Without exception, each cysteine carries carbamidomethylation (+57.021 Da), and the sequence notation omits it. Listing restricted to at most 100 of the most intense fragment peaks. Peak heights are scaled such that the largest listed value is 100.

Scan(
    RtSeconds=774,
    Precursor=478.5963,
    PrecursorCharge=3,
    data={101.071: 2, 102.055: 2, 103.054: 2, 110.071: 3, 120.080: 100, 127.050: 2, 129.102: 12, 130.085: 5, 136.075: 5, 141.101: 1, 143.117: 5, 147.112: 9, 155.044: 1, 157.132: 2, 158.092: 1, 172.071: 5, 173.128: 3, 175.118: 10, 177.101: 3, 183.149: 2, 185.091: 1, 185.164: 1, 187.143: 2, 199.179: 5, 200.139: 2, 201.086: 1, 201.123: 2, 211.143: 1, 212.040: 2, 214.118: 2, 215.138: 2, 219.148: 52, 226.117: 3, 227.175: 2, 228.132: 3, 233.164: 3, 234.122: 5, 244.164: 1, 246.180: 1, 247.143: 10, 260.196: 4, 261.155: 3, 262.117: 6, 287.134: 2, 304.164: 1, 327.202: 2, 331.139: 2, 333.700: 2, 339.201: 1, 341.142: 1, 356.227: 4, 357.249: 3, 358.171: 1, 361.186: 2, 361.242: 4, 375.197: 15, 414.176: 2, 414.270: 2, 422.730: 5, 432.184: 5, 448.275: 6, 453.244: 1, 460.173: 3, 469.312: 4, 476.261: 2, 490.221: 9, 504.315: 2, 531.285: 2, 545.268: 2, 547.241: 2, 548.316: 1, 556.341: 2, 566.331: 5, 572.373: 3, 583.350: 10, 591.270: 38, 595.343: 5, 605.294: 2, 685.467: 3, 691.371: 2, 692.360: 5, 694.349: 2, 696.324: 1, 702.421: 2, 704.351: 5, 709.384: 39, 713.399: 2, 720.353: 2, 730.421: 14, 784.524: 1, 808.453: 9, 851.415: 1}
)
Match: KGVAINFITDAER
Assignment confidence: secure
Next best: nothing close
Molecular formula: C63H104N18O20; Mass error: -0.2 ppm; Intensity explained: 47%; Protein match: RNA helicase (ifdA, P90529); Protein positions: 358-370; Taxon: Dictyostelium discoideum; Precursor neutral mass: 1432.767 Da
Assigned peaks: imm. E (102.06) | imm. F (120.08) | y(1)-NH3 (158.09) | y(1) (175.12) | internal IT-CO (187.14) | internal IN-CO (200.14) | internal AE (201.09) | internal IT (215.14) | internal IN (228.13) | internal NF-CO (234.12) | internal NF (262.12) | y(2)-NH3 (287.13) | y(2) (304.16) | b(4)-NH3 (339.20) | b(4) (356.23) | y(3)-NH3 (358.17) | y(3) (375.20) | b(5) (469.31) | y(4) (490.22) | b(6)-NH3 (566.33) | b(6) (583.35) | y(5) (591.27) | a(7) (702.42) | y(6) (704.35) | b(7)-NH3 (713.40) | b(7) (730.42) | y(7) (851.42)

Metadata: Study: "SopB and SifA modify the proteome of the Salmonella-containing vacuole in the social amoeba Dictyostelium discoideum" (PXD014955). Organisms in this study: Dictyostelium discoideum and Salmonella enterica subsp. enterica serovar Typhimurium str. 14028S. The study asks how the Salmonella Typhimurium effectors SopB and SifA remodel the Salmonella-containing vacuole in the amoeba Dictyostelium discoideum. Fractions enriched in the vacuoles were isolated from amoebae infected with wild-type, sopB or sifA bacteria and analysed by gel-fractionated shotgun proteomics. Sample details: fraction: gel slice 6. Digest: trypsin. Acquisition: HCD on Q Exactive.